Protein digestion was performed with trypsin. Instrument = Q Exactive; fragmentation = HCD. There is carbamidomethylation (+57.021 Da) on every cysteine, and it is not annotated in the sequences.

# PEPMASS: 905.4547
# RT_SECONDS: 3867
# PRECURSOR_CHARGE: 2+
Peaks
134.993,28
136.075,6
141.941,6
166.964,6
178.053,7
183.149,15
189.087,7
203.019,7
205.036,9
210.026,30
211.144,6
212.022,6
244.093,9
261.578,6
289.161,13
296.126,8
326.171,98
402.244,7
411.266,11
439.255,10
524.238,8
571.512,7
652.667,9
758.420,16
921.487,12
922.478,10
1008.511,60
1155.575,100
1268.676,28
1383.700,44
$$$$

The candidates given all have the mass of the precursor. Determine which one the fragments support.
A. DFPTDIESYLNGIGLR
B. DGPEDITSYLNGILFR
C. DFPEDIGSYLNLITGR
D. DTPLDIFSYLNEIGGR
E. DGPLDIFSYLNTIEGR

DTPLDIFSYLNEIGGR, choice D. b and y ions matched in the spectrum: 0 for A, 0 for B, 0 for C, 8 for D and 0 for E.

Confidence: 99%
Annotation:
- 289.161: y3
- 402.244: y4
- 758.420: y7
- 921.487: y8
- 1008.511: y9
- 1155.575: y10
- 1268.676: y11
- 1383.700: y12
- 296.126: b3-H2O
- 524.238: b5-H2O
- 189.087: a2
- 183.149: internal-PL-CO
- 211.144: internal-PL
- 244.093: internal-NE
- 326.171: internal-PLD
- 439.255: internal-PLDI
- 136.075: Y immonium